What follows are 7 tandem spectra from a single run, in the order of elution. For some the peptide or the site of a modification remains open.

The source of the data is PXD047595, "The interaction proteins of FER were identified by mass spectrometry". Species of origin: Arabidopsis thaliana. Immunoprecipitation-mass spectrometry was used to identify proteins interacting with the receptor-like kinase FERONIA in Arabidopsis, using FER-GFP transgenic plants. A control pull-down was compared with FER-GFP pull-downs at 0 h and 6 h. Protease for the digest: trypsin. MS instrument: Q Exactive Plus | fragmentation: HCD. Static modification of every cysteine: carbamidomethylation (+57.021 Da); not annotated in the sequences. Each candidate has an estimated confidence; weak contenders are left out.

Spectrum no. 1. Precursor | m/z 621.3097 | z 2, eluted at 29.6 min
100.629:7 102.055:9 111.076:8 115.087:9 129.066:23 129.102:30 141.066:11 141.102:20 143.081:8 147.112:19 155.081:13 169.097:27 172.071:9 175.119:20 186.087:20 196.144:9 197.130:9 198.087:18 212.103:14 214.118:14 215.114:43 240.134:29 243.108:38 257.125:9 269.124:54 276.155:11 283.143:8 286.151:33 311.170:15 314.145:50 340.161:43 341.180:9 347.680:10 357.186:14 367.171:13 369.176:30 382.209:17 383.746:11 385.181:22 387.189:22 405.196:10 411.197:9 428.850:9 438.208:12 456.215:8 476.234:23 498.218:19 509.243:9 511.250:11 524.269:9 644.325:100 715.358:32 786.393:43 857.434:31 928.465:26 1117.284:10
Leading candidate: AGGGAAAAAPAAEEK 0.99
Intensity explained: 73%
Bond coverage: 12 of 14
Neutral mass: 1240.605 Da
Termini: one end was not made by the enzyme
Ion assignments: y1 147.112 | y2 276.155 | y3 405.196 | y4 476.234 | y6 644.325 | y7 715.358 | y8 786.393 | y9 857.434 | y10 928.465 | b2 129.066 | b3 186.087 | b4 243.108 | b5 314.145 | b6 385.181 | b7 456.215 | y1-18 129.102 | y3-18 387.189 | b6-18 367.171 | b7-18 438.208 | b8-18 509.243 | a4 215.114 | a5 286.151 | a6 357.186 | internal AA-28 115.087 | internal AP-28 141.102 | internal AA 143.081 | internal AP 169.097 | internal GGG 172.071 | internal AAA 214.118 | internal AAP 240.134 | internal GGAA 257.125 | internal AAAP 311.170 | internal PAAE 369.176 | internal PAAEE 498.218 | immonium E 102.055

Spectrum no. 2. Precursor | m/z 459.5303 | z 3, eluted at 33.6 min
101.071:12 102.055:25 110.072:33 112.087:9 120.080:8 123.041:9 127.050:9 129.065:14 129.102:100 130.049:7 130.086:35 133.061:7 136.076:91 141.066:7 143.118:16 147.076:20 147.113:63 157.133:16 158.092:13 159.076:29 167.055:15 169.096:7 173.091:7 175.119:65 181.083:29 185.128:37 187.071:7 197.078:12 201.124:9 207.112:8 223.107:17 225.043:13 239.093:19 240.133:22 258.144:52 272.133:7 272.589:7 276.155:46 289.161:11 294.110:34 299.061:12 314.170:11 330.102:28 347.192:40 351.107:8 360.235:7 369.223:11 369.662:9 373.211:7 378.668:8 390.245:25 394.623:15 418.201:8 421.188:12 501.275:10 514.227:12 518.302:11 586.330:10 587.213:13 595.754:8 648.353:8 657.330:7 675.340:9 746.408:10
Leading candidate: DAYVGDEAQSKR with a calcium ion in place of two protons (+37.947 Da) (unlocalised) 0.40 / other 0.60
Neutral mass: 1375.569 Da
Ion assignments: y1 175.119 | y3 390.245 | y4 518.302 | y9^2 514.227 | y10^2 595.754 | y11^3 421.188 | b2 187.071 | y1-17 158.092 | y4-17 501.275 | a2 159.076 | immonium Q 101.071 | immonium E 102.055 | immonium R-17 112.087 | immonium Y 136.076

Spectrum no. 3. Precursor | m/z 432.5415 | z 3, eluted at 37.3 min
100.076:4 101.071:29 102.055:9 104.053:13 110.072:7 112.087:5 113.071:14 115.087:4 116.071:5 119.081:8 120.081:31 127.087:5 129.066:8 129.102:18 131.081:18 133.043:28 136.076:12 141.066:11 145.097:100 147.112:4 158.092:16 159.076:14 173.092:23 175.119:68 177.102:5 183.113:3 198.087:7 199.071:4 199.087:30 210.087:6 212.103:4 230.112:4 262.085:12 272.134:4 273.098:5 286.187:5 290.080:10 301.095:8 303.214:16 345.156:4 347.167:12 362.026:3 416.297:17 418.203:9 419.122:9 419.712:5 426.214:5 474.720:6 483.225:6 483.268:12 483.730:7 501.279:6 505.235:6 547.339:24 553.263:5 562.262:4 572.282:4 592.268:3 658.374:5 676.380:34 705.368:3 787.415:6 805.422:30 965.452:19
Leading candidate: TAGTCEEMIKR 0.50 / TAGTCEEMLKR 0.50
I/L variants: identical fragment masses.
Neutral mass: 1294.603 Da
Ion assignments, assuming the first: y1 175.119 | y2 303.214 | y3 416.297 | y4 547.339 | y5 676.380 | y6 805.422 | y7 965.452 | y7^2 483.225 | y9^2 562.262 | b2 173.092 | b3 230.112 | y1-17 158.092 | y2-17 286.187 | y5-18 658.374 | y6-18 787.415 | y7-17^2 474.720 | y9-18^2 553.263 | b3-18 212.103 | a2 145.097 | internal AG-28 101.071 | internal AG 129.066 | internal GT-28 131.081 | internal GT-18 141.066 | internal GT 159.076 | internal TC 262.085 | internal CE 290.080 | internal CEE 419.122 | immonium E 102.055 | immonium M 104.053 | immonium R-17 112.087 | immonium C(cam) 133.043 | y7^2 M+1 483.730

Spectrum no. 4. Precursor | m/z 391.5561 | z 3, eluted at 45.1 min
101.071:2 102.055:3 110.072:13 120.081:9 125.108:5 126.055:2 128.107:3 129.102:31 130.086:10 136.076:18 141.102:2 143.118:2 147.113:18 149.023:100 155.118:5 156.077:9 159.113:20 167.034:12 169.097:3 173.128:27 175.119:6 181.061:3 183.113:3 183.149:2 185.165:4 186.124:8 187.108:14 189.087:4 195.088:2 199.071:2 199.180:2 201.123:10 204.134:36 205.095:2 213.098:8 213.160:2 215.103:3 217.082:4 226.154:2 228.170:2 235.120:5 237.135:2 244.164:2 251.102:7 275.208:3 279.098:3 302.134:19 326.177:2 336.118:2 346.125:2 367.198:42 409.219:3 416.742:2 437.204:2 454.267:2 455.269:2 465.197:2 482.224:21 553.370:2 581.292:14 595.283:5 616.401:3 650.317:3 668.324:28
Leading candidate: KPHVNIGTIGH 0.35 / other 0.65
Neutral mass: 1171.646 Da
Ion assignments: y1 156.077 | y2 213.098 | y3 326.177 | b2 226.154 | y2-18 195.088 | y4-18 409.219 | immonium H 110.072

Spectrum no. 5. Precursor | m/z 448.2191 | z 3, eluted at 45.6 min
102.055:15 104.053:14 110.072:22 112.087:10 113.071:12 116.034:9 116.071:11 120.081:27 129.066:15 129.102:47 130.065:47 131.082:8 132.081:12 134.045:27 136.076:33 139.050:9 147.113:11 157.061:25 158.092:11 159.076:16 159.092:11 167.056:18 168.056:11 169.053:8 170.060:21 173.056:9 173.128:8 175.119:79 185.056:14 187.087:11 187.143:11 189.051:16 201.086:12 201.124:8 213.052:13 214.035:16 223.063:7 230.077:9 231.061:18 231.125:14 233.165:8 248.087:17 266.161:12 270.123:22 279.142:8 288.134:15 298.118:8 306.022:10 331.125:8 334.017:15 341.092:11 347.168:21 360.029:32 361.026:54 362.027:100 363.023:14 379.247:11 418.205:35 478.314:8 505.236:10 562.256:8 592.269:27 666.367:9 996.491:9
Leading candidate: KHIVGMTGDGVND 0.90
Intensity explained: 13%
Bond coverage: 6 of 12
Neutral mass: 1341.635 Da
Termini: one end was not made by the enzyme
Ion assignments: y1 134.045 | y2 248.087 | b2 266.161 | b3 379.247 | b4 478.314 | b10 996.491 | y1-18 116.034 | y2-18 230.077 | y2-17 231.061 | immonium M 104.053 | immonium H 110.072

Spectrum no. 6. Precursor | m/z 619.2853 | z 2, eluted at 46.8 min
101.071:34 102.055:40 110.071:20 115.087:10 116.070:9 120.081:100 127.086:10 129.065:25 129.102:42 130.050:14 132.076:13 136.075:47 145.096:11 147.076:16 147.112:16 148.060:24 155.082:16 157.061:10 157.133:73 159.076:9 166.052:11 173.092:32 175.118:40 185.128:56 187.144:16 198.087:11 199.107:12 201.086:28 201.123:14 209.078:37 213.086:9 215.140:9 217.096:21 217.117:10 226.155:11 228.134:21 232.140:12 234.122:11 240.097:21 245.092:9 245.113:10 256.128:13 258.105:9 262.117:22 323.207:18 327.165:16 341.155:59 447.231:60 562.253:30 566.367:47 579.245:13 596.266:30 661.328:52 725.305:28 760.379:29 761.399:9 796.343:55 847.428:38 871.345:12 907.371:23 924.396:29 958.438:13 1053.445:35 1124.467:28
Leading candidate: LAEQAERYEE 0.90
Intensity explained: 33%
Bond coverage: 7 of 9
Neutral mass: 1236.556 Da
Termini: one end was not made by the enzyme
Ion assignments: y1 148.060 | y4 596.266 | y5 725.305 | y6 796.343 | y7 924.396 | y8 1053.445 | y9 1124.467 | b2 185.128 | y1-18 130.050 | y4-17 579.245 | y7-17 907.371 | a2 157.133 | immonium Q 101.071 | immonium E 102.055 | immonium Y 136.075

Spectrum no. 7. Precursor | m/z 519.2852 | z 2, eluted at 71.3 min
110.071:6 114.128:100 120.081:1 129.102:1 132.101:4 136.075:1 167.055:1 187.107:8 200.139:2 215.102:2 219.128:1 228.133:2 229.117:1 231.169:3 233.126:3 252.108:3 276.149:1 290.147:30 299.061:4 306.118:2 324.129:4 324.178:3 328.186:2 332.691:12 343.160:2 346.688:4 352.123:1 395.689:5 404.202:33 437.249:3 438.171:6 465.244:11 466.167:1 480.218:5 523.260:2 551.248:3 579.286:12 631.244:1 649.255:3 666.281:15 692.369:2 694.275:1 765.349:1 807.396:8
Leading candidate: not identified
Neutral mass: 1036.556 Da